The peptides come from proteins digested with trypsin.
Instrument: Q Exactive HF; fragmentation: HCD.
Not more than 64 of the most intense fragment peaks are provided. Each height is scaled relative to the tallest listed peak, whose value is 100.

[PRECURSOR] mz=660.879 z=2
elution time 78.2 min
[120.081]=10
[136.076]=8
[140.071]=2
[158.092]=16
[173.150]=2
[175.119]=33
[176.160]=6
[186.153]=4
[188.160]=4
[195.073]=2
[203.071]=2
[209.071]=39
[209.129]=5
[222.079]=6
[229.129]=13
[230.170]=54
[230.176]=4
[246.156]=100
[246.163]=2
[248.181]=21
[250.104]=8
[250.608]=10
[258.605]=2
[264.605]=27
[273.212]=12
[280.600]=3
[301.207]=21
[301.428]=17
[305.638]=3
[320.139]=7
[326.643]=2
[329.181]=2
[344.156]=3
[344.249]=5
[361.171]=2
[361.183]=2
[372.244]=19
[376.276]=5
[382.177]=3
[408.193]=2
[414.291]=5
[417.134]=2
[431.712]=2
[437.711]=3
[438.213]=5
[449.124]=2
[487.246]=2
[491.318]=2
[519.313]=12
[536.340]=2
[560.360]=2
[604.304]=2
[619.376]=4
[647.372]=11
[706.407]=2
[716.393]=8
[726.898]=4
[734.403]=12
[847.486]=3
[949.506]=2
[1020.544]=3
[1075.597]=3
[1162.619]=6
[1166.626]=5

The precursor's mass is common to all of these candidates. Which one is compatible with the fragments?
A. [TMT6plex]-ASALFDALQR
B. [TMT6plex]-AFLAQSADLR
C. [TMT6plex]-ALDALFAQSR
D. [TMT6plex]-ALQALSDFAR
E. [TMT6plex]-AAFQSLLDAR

Select E ([TMT6plex]-AAFQSLLDAR).

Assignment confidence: 0.99
Fragment ions: [(120.081, "imm. F"), (158.092, "y1-NH3"), (175.119, "y1"), (229.129, "y2-NH3"), (230.170, "intact tag"), (246.156, "y2"), (273.212, "a1"), (301.207, "b1"), (329.181, "y6-NH3++"), (344.156, "y3-NH3"), (344.249, "a2"), (361.183, "y3"), (372.244, "b2"), (491.318, "a3"), (519.313, "b3"), (619.376, "a4"), (647.372, "b4"), (706.407, "a5"), (716.393, "b5-H2O"), (734.403, "b5"), (847.486, "b6"), (949.506, "y8"), (1020.544, "y9"), (1075.597, "b8")]